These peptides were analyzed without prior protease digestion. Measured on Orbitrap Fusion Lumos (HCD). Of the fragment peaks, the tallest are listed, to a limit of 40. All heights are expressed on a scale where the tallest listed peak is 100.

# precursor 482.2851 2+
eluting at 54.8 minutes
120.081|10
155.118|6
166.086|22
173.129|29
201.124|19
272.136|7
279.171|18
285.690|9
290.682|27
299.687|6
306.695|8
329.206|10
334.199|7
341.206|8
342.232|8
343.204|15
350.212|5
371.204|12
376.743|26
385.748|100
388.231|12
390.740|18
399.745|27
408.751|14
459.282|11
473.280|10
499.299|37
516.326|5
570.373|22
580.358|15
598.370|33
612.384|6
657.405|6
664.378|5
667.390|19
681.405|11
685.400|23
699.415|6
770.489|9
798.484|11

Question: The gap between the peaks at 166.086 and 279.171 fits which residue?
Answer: A gap of 113.085 fits leucine or isoleucine (L/I), residue mass 113.084.

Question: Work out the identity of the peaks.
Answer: 166.086 [y1]; 279.171 [y2]; 272.136 [b2]; 371.204 [b3]; 499.299 [b4]; 598.370 [b5]; 299.687 [b5++]; 685.400 [b6]; 343.204 [b6++]; 798.484 [b7]; 399.745 [b7++]; 580.358 [b5-H2O]; 290.682 [b5-H2O++]; 667.390 [b6-H2O]; 334.199 [b6-H2O++]; 390.740 [b7-H2O++]; 570.373 [a5]; 657.405 [a6]; 770.489 [a7]; 473.280 [prec-H2O++]; 173.129 [int SL-CO]; 201.124 [int SL]; 120.081 [imm. F]

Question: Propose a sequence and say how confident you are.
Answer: RDVKVSLF
Match probability: 98%

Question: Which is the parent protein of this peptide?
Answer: Transmembrane protein 14A (TMEM14A, Q9Y6G1), residues 51 to 58.